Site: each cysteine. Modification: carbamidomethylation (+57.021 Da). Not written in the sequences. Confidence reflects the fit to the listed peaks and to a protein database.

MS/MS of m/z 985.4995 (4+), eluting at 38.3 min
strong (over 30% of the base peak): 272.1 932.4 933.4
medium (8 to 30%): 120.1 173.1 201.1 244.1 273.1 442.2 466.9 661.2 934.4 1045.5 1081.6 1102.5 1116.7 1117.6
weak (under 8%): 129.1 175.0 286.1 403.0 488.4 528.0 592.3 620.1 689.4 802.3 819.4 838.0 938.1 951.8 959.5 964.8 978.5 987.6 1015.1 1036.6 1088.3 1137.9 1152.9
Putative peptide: TVAMTSPDSSTESQSLHILPDYMLAFAIPVLVHDPR
Reliability: strong
Chemical formula: C175H276N44O55S2 | Explained intensity: 64% | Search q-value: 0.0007 | Organism: Drosophila melanogaster | Residues the ladder does not order: T1-V2, A3-M4, T5-F26, P29-P35
Peak labels:
272.1,y2 or b3
932.4,y8
933.4,y8 13C
173.1,a2
1116.7,y10
201.1,b2
1081.6,y19-H2O(2+)
1117.6,y10 13C
1045.5,y9
120.1,imm F
466.9,y8(2+)
244.1,a3
959.5,b10-H2O
403.0,b4
175.0,y1

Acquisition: The study's record names Drosophila melanogaster and Homo sapiens. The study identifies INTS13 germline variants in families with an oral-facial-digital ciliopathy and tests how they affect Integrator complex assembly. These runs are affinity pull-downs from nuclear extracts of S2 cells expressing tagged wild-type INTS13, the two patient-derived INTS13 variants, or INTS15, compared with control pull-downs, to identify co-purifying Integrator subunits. The sample: strain: S2. Proteolytic enzyme: trypsin. The instrument used was Orbitrap Fusion. Expect fragment mass errors of up to 0.5 m/z.